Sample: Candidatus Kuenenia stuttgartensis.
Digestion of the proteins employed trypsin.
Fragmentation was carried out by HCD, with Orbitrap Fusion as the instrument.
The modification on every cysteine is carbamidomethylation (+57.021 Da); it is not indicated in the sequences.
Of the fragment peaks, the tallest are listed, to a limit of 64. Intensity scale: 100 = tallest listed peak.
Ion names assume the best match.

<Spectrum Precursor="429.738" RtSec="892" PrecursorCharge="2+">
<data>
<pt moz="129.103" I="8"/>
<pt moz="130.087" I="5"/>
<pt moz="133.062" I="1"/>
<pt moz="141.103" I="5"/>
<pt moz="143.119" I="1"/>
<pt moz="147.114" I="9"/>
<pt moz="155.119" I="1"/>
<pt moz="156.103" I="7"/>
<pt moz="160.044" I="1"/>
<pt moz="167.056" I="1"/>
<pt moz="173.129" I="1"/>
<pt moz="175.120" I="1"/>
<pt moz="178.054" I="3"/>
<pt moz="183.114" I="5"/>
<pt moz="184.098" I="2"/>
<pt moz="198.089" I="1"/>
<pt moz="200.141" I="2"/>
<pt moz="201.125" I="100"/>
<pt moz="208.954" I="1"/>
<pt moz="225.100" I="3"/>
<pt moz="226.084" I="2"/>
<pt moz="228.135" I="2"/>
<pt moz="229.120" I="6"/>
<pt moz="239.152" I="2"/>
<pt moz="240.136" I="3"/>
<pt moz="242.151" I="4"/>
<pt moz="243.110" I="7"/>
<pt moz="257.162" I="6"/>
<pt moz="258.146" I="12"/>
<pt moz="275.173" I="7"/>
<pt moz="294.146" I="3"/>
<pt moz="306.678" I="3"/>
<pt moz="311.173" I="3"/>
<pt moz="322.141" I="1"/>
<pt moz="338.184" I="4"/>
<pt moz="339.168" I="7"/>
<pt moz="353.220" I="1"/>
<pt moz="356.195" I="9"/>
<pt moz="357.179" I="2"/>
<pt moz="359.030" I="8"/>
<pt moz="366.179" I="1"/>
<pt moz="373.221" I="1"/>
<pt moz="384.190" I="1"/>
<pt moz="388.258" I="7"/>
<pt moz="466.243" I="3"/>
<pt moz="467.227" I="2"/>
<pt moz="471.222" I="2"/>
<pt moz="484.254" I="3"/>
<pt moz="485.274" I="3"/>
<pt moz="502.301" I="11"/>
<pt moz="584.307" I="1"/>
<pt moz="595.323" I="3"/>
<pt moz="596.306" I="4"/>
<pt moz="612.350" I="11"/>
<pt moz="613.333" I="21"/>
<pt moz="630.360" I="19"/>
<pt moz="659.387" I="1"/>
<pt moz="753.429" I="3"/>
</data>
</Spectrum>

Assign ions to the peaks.
y1 +K at 147.11, y2 +Q at 275.17, y3 +L at 388.26, y4 +N at 502.30, y5 +Q at 630.36, b2 +DI at 229.12, b3 +Q at 357.18, b4 +N at 471.22, b5 +L at 584.31, y1-H2O at 129.10, y1-NH3 at 130.09, y2-H2O at 257.16, y2-NH3 at 258.15, y4-NH3 at 485.27, y5-NH3 at 613.33, b3-H2O at 339.17, a2 at 201.13, NL-CO internal at 200.14, NL internal at 228.14, IQ internal at 242.15, QN internal at 243.11, IQN internal at 356.20, QNLQ internal at 484.25

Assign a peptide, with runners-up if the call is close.
DIQNLQK
Probability correct: 99%

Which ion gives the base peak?
The ion at m/z 201.125 is a2, corresponding to the first 2 residues (DI), charge 1+, minus CO.